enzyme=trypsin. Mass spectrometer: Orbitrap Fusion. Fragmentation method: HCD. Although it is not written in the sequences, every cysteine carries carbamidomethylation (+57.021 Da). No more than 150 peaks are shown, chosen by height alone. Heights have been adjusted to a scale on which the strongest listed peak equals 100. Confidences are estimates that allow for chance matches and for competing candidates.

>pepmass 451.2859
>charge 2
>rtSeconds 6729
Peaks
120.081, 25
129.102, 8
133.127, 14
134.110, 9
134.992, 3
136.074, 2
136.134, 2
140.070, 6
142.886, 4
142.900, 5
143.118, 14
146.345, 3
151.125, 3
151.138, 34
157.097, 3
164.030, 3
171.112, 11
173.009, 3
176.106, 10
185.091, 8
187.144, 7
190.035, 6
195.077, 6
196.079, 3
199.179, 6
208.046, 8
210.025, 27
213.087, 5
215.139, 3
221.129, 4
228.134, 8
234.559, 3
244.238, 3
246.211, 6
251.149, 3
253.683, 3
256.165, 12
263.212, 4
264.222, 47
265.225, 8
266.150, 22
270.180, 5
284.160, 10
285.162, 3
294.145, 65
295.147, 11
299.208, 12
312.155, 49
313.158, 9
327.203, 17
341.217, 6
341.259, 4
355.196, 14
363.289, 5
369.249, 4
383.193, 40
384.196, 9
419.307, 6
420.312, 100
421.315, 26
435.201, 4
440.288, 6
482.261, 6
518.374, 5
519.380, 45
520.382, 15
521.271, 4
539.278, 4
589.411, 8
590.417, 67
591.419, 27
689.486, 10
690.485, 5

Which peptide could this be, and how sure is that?
VADPVGVLK[Label:2H(4)] (confidence 98%)

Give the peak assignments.
mz,ion
133.13,y(1)-H2O
134.11,y(1)-NH3
143.12,a(2)
151.14,y(1)
171.11,b(2)
246.21,y(2)-H2O
256.17,internal-VGV
264.22,y(2)
265.23,y(2) 13C
270.18,internal-GVL
312.16,internal-DPV
313.16,internal-DPV 13C
355.20,a(4)
363.29,y(3)
369.25,internal-VGVL
383.19,b(4)
384.20,b(4) 13C
420.31,y(4)
421.32,y(4) 13C
482.26,b(5)
519.38,y(5)
520.38,y(5) 13C
521.27,b(6)-H2O
539.28,b(6)

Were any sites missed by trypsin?
None.

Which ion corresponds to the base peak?
mz=420.312; ion=y(4); description=the last 4 residues (GVLK), charge 1+

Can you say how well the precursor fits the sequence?
Taking 451.2864 as the calculated m/z, the error equals -1.1 ppm.

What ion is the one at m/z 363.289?
m/z 363.289 represents y(3), namely the last 3 residues (VLK), charge 1+.